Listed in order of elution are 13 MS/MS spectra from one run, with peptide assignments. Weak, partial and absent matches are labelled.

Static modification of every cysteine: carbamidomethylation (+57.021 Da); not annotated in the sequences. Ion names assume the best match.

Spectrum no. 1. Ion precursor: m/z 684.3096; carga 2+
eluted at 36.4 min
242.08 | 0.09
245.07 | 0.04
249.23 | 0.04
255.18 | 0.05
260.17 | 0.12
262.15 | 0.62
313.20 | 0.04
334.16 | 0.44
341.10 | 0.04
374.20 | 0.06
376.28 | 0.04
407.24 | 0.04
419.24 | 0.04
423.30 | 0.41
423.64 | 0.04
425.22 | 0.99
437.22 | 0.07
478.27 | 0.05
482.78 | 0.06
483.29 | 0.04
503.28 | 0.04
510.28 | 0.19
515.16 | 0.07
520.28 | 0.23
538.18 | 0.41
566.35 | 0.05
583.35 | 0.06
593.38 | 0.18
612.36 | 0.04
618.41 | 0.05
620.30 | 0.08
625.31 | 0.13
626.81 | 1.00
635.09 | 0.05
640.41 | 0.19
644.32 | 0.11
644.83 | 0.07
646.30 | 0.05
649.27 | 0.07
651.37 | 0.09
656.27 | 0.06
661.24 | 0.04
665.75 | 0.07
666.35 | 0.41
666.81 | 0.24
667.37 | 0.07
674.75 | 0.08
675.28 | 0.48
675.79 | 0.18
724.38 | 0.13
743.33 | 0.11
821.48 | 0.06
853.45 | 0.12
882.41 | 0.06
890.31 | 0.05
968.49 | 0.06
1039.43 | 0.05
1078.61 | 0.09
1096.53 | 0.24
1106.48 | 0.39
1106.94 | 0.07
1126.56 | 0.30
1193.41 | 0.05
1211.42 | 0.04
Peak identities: 626.81 y11++, 262.15 y2, 675.28 p-H2O++, 1106.48 b10, 1096.53 y10, 520.28 y9++, 625.31 y5, 724.38 y6, 853.45 y7, 743.33 b7, 644.32 b6, 515.16 b5, 374.20 y3-NH3, 1193.41 b11, 255.18 b2-NH3, 478.27 y4, 890.31 b8, 1039.43 y9, 245.07 y2-NH3
Top hit: DRGGEEVFSESR
Estimated probability: 99%

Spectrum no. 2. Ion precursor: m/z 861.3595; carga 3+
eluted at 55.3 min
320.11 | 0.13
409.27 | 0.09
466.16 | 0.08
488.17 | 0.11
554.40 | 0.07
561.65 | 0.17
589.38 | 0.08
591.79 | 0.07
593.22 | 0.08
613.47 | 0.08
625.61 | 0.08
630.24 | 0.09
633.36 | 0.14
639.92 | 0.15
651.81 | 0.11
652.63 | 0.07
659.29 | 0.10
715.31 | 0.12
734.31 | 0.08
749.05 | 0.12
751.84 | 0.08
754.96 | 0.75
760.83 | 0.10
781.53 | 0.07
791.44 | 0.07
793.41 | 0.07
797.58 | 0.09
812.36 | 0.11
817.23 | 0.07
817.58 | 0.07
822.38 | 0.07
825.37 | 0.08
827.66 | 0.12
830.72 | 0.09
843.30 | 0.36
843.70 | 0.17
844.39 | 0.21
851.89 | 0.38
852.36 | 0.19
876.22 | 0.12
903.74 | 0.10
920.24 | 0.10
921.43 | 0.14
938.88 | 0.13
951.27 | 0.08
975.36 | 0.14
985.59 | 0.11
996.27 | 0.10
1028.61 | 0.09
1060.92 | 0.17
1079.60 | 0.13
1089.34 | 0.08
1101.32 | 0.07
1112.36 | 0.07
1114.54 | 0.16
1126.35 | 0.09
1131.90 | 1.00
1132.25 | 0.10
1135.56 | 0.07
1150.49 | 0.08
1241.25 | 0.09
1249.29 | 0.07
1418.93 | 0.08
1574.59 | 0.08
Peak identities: 1131.90 y21++, 754.96 y21+++, 975.36 y18++, 633.36 b6, 320.11 b3, 1079.60 y10, 630.24 b12++, 1126.35 b20++, 951.27 y9, 791.44 y8
Top hit: GYVPSELM[+15.9949]ATHGEDQCTDNEGGAK
Estimated probability: 90%

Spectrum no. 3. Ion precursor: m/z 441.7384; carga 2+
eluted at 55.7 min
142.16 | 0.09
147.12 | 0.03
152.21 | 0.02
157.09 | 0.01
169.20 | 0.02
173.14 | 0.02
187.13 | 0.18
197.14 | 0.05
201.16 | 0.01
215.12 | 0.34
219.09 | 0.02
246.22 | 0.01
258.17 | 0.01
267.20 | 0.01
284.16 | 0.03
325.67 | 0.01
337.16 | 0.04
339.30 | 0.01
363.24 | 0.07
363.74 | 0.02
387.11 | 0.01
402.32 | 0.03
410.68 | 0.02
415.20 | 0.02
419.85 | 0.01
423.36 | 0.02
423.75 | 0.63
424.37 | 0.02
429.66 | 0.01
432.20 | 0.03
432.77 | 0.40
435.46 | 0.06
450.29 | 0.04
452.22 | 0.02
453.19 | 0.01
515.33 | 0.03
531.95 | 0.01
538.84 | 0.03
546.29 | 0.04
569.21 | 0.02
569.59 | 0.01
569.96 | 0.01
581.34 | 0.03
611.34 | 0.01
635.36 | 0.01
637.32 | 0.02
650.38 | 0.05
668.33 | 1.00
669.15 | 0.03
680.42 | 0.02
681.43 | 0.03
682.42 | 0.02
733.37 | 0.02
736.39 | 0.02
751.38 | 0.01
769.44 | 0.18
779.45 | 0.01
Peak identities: 668.33 y6, 432.77 p-H2O++, 215.12 b2, 187.13 a2, 769.44 y7, 197.14 b2-H2O, 650.38 y6-H2O, 450.29 y4, 284.16 b3-H2O, 581.34 y5, 669.15 y6 13C, 147.12 y1
Top hit: ITSMGFVK
Estimated probability: 99%

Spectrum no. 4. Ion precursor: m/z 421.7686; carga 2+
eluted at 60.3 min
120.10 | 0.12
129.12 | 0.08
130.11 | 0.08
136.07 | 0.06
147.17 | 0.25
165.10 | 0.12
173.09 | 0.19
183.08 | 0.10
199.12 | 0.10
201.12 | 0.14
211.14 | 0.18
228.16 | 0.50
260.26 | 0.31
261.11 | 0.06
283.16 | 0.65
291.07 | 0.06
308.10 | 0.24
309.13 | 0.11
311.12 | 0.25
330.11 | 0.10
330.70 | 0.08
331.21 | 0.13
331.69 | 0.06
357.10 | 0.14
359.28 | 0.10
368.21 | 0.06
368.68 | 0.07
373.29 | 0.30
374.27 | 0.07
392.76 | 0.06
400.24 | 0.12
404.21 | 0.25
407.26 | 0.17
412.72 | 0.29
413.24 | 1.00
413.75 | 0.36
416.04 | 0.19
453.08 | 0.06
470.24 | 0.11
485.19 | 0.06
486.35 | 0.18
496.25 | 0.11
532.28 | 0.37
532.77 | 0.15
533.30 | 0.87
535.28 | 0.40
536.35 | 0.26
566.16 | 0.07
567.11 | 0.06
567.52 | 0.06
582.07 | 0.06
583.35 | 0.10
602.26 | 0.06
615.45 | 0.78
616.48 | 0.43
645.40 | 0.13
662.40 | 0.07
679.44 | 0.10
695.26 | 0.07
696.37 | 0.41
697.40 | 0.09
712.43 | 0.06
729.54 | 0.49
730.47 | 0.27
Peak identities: 615.45 y5, 228.16 b2, 729.54 y6, 696.37 b6, 413.75 p-NH3++, 260.26 y2, 373.29 y3, 412.72 p-H2O++, 730.47 y6 13C, 147.17 y1, 486.35 y4, 211.14 b2-NH3, 357.10 b3, 470.24 b4, 679.44 b6-NH3, 583.35 b5, 697.40 b6 13C, 130.11 y1-NH3, 129.12 y1-H2O, 374.27 y3 13C, 712.43 y6-NH3
Top hit: LNEILLK
Estimated probability: 50%
Alternative assignments: LNELIIK (confidence 50%)
The I/L forms fit the peaks equally well.

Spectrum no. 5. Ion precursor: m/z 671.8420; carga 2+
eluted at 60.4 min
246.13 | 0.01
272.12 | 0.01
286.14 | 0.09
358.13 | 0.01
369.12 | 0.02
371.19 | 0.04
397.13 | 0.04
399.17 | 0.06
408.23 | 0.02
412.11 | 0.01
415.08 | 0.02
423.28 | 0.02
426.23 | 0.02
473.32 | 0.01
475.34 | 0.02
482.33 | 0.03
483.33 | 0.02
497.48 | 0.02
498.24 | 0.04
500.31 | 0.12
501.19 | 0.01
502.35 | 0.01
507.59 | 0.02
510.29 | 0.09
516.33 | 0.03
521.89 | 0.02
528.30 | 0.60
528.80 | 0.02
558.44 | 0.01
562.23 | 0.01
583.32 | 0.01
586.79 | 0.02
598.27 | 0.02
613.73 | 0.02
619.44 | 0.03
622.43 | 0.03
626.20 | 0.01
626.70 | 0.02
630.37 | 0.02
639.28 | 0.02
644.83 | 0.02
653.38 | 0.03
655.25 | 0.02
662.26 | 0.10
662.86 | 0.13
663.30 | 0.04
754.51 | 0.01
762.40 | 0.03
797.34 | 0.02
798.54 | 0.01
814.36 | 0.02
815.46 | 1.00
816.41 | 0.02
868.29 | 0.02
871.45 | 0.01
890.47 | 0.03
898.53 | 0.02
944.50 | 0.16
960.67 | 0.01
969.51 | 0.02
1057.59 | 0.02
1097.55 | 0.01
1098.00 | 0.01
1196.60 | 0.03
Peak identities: 815.46 y7, 528.30 b5, 944.50 y8, 662.86 p-H2O++, 500.31 a5, 510.29 b5-H2O, 286.14 b3, 399.17 b4, 371.19 a4, 1196.60 b11, 1057.59 y9, 868.29 b8, 586.79 y10++, 475.34 y4, 797.34 y7-H2O, 969.51 b9, 816.41 y7 13C
Top hit: GLDLEPENTQVK
Estimated probability: 99%

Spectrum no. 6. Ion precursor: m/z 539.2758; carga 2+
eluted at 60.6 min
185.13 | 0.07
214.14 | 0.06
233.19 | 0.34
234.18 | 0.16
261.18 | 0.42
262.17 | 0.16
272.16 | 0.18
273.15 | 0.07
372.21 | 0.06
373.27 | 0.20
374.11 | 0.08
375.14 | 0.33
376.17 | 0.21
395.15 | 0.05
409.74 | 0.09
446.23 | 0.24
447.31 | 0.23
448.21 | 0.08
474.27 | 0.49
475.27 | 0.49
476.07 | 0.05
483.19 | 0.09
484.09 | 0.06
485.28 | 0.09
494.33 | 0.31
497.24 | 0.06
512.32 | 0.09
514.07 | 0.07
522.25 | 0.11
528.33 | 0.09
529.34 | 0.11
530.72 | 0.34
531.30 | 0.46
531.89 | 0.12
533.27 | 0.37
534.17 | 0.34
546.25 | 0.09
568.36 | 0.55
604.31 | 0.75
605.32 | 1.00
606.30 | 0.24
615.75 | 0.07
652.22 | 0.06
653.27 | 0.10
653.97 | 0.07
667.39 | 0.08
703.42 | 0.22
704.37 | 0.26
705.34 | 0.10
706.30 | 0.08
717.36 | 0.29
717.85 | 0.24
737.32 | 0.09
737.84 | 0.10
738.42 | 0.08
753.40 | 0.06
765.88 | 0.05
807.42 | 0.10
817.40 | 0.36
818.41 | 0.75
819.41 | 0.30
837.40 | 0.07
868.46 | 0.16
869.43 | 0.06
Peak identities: 604.31 y5, 474.27 b4, 261.18 b2, 533.27 y4, 817.40 y7, 233.19 a2, 375.14 b3, 703.42 y6, 373.27 y3, 272.16 y2, 528.33 b5-NH3
Top hit: LFNVACTPR
Estimated probability: 99%

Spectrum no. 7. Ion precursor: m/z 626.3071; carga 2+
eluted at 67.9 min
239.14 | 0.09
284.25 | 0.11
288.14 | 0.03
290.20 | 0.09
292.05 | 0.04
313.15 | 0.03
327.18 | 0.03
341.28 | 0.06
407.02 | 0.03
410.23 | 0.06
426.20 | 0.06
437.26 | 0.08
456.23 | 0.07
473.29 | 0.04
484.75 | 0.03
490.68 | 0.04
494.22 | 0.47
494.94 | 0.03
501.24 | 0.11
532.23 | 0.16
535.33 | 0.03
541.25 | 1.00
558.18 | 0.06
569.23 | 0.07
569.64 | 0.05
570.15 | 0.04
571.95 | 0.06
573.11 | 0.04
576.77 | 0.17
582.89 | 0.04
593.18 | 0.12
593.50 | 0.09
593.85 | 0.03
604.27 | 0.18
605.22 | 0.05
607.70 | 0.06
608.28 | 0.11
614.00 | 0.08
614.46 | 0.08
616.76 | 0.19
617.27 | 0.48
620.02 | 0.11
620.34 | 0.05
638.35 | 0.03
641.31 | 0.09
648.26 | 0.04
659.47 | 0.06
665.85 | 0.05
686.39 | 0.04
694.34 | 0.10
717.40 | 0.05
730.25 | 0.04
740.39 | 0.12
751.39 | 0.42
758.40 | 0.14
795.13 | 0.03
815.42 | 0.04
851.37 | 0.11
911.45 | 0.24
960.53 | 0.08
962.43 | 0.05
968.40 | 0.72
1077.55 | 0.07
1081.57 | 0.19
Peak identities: 541.25 y10++, 968.40 y9, 617.27 p-H2O++, 494.22 y4, 751.39 y7, 911.45 y8, 1081.57 y10, 576.77 y11++, 532.23 y10-H2O++, 758.40 b8, 593.18 y5, 740.39 b8-H2O, 284.25 b3, 501.24 b5, 694.34 y6, 290.20 y2, 641.31 b7-H2O, 437.26 y3, 456.23 y8++, 1077.55 b11, 341.28 b4, 558.18 b6, 659.47 b7, 962.43 b10, 473.29 a5, 815.42 b9, 484.75 y9++, 313.15 a4
Top hit: VALGCGTVGFDR
Estimated probability: 99%

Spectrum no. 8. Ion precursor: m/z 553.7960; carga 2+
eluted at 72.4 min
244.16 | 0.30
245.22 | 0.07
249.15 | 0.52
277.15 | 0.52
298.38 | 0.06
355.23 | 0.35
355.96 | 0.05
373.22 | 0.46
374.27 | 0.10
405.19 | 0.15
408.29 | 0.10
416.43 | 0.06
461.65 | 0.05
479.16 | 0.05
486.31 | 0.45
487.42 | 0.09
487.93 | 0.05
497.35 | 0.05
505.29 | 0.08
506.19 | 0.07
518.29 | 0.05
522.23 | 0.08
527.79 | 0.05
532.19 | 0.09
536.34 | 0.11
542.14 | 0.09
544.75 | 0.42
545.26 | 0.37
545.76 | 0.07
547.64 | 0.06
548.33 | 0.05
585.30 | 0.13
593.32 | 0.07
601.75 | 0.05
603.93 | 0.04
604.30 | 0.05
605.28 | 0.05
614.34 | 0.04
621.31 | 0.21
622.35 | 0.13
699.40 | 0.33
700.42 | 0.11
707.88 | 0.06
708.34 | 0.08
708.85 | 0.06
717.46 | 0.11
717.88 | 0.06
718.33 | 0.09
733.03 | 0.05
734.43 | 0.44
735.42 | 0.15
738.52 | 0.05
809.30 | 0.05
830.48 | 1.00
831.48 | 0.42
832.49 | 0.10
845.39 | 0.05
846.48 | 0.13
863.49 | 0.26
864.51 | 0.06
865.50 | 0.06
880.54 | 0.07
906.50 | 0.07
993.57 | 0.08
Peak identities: 830.48 y7, 249.15 a2, 277.15 b2, 373.22 y3, 486.31 y4, 734.43 b6, 831.48 y7 13C, 544.75 p-H2O++, 355.23 y3-H2O, 699.40 y6, 244.16 y2, 863.49 b7, 621.31 b5, 735.42 b6 13C, 846.48 b7-NH3, 585.30 y5, 717.46 b6-NH3, 700.42 y6 13C, 408.29 b3, 374.27 y3 13C, 487.42 y4 13C, 993.57 y8, 505.29 b4-NH3, 522.23 b4, 593.32 a5, 864.51 b7 13C, 845.39 b7-H2O, 497.35 y8++, 604.30 b5-NH3
Top hit: LYMNVIEPK
Estimated probability: 99%

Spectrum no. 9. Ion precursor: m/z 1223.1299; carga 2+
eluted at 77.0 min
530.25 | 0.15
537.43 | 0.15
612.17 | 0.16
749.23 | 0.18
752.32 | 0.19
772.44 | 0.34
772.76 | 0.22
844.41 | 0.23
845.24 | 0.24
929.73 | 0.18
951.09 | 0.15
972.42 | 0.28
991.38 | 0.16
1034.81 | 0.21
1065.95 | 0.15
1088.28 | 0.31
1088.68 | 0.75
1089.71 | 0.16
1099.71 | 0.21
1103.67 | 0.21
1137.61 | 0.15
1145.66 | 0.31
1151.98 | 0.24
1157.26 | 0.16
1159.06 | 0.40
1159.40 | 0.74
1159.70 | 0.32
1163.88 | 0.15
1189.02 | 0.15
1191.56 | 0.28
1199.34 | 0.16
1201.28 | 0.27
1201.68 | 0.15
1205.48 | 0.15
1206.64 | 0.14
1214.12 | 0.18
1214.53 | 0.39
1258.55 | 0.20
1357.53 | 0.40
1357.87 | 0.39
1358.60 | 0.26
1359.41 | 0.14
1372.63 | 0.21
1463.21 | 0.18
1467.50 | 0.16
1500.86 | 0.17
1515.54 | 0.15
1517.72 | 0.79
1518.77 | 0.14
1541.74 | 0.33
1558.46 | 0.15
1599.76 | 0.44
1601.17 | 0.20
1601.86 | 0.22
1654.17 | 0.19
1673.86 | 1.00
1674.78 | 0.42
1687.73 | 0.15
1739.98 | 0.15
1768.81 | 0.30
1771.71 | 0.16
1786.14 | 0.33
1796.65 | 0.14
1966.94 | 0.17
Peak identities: 1673.86 b15, 1088.68 y11, 1674.78 b15 13C, 1357.53 b12, 1214.53 p-H2O++, 772.44 y8, 1145.66 b10, 844.41 y16++, 1089.71 y11 13C, 1687.73 y16, 530.25 b5, 1065.95 y20++
Top hit: DVTITLDCARPDSTKPGLLSSAK
Estimated probability: 90%

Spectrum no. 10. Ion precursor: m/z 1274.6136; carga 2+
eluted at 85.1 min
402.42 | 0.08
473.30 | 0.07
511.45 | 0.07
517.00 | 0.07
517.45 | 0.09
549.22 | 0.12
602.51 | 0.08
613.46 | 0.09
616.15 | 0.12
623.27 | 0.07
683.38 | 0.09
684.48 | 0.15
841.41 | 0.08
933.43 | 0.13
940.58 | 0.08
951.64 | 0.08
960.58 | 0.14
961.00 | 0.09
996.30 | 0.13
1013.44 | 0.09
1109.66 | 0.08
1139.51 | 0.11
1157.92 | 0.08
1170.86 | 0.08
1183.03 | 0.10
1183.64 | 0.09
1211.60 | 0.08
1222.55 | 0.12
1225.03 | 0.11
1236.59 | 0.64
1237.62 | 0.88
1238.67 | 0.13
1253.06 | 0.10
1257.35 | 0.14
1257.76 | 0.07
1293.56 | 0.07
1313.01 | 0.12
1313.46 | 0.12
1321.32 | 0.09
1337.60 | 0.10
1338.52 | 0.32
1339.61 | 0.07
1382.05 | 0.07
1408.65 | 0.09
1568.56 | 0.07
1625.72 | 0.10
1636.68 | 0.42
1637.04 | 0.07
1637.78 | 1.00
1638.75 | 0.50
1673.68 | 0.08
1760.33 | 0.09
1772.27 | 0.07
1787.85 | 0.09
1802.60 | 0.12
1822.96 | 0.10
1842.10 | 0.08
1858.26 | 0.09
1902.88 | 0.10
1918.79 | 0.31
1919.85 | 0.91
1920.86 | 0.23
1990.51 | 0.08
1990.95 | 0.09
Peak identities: 1236.59 y11, 1636.68 y15, 1918.79 y18, 549.22 y5, 1139.51 y10, 1183.03 y23++, 1337.60 y12, 1408.65 y13, 1183.64 a13, 1211.60 b13, 841.41 y7, 602.51 a7
Top hit: AIFGGLAPGKPMATPPSNYEGGEMR
Estimated probability: 90%

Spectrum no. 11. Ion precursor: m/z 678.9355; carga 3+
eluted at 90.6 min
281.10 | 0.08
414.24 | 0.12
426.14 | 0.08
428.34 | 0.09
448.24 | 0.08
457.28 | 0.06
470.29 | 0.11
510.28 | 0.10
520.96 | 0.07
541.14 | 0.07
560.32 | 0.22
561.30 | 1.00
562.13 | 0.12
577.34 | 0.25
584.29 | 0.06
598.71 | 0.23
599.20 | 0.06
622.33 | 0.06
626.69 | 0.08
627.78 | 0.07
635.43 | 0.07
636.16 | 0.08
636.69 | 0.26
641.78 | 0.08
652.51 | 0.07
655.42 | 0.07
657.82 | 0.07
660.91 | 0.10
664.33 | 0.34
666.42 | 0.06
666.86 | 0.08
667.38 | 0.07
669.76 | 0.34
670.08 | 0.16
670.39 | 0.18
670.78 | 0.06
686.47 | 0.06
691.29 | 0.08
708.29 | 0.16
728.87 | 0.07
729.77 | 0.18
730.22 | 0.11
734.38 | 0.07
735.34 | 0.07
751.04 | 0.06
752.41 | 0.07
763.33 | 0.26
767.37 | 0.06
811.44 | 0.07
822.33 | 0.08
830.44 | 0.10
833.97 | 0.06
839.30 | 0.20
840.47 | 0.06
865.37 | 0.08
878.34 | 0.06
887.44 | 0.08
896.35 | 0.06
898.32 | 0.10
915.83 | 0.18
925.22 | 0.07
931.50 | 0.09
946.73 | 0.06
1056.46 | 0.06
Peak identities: 561.30 y4, 664.33 y11++, 763.33 y6, 636.69 b11++, 577.34 b5, 598.71 y10++, 560.32 b5-NH3, 839.30 b7, 729.77 y12++, 915.83 y15-H2O++, 708.29 b6, 414.24 b4, 562.13 y4 13C, 822.33 b7-NH3, 281.10 y4++, 691.29 b6-NH3, 840.47 b7 13C, 896.35 b8, 1056.46 b9
Top hit: SVLNYMMGCDTSDPECR
Estimated probability: 99%

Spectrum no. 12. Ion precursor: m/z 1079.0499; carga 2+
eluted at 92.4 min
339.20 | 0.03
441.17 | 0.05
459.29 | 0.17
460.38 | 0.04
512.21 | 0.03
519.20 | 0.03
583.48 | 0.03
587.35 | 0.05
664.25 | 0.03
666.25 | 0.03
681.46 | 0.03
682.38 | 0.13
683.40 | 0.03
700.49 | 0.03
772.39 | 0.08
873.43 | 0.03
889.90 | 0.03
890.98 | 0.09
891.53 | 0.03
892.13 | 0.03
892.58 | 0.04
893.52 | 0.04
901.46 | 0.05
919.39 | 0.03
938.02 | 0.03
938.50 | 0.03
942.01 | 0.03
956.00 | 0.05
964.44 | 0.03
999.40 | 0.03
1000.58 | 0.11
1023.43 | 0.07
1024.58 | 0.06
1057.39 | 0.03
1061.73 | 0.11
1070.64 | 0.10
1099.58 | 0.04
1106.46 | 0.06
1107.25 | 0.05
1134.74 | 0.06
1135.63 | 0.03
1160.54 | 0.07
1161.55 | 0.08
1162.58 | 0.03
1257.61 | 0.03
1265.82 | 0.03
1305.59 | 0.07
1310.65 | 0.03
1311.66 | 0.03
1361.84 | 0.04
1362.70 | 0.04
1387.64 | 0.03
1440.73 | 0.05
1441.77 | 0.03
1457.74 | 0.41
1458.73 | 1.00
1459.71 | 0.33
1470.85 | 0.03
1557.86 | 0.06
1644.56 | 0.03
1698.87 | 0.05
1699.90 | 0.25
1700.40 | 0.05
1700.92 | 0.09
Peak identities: 1457.74 y15, 459.29 y5, 682.38 b7-H2O, 1023.43 y11, 1160.54 y12, 1134.74 b11, 1698.87 b17, 441.17 y5-H2O, 1440.73 y15-NH3, 587.35 y7, 892.58 y10, 460.38 y5 13C, 700.49 b7, 1135.63 b11 13C, 1265.82 b12
Top hit: LGLETSVPSLHMGFTGAPGTGK
Estimated probability: 90%

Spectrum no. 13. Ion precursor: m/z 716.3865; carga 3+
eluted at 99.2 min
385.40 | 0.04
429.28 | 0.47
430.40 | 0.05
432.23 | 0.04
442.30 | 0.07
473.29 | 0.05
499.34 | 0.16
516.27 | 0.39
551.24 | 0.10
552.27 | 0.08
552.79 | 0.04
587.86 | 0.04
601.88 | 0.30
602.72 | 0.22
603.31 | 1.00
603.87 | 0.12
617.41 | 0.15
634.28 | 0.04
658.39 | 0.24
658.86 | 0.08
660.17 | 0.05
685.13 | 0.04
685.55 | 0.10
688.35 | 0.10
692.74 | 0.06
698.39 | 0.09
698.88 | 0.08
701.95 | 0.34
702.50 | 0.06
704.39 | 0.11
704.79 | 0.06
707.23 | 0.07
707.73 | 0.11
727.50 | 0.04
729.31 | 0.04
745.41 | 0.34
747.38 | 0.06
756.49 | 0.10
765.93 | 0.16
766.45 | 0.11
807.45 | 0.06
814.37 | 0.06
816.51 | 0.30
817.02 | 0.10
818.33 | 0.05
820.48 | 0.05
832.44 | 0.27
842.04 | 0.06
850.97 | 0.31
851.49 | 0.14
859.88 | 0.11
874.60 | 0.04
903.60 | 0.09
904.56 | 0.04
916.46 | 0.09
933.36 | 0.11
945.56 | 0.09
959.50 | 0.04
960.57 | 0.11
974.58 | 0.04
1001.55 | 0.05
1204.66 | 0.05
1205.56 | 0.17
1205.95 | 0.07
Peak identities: 429.28 y4, 516.27 y5, 701.95 b16++, 745.41 y8, 850.97 b20-H2O++, 816.51 b19++, 601.88 b14++, 832.44 y9, 765.93 b18++, 499.34 y5-NH3, 617.41 y6, 859.88 b20++, 688.35 y7, 945.56 y10, 658.86 b15++, 442.30 a7, 814.37 y9-H2O, 807.45 b19-H2O++, 473.29 y10++, 430.40 y4 13C, 904.56 b11
Top hit: AAAGGAALHLAAQVLSGATSPGQK
Estimated probability: 90%

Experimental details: The biological source of the sample is Prymnesium parvum. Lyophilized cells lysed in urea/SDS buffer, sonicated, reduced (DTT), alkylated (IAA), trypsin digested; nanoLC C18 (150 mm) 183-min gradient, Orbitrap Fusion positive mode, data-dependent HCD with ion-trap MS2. The sample: strain: 12B1; material: lyophilized cell pellet; extract: tryptic peptides (urea/SDS lysate). Proteins were proteolysed with trypsin. The fragmentation method was CID, and the measurements were made on Orbitrap Fusion. MS2 resolution: low (0.5 m/z tolerance).